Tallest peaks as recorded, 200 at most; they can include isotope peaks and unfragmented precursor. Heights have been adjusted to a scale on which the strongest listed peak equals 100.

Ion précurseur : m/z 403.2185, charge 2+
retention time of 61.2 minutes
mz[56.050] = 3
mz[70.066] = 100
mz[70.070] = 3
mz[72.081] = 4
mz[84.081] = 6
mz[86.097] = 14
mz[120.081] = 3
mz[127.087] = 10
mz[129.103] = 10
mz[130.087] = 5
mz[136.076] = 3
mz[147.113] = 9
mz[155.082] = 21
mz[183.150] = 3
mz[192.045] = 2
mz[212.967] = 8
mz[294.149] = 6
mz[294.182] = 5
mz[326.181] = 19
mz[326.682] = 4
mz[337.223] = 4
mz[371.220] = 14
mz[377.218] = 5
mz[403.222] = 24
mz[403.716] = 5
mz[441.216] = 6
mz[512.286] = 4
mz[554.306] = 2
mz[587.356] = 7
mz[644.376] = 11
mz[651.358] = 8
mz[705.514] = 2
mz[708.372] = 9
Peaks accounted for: imm(P) 70.07, imm(K-NH3) 84.08, imm(L/I) 86.10, imm(F) 120.08, a2 127.09, y1-H2O 129.10, y1-NH3 130.09, y1 147.11, b2 155.08, y2 294.15, y5-CH4SO++ 294.18, y5++ 326.18, y5++ 13C 326.68, precursor-CH4SO++ 371.22, y3-CH4SO 377.22, y3 441.22, b5 512.29, y4 554.31, y5-CH4SO 587.36, y6-CH4SO 644.38, y5 651.36, y6 708.37
Candidate: PGPLFM[+15.9949]K, probability 99%
Elemental formula: C38H60N8O9S
Precursor mass error: +2.5 ppm
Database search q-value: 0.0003
Peptide ends: one end was not made by the enzyme

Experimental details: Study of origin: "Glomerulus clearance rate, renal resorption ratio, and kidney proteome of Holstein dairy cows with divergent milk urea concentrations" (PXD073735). Derived from Bos taurus. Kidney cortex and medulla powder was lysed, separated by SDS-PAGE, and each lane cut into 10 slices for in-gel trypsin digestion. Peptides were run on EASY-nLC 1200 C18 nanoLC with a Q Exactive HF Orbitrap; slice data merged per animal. Sample details: strain: German Holstein; material: kidney cortex and medulla; medium: total mixed ration, 15% crude protein. For digestion, trypsin was used. Data were collected on Q Exactive HF.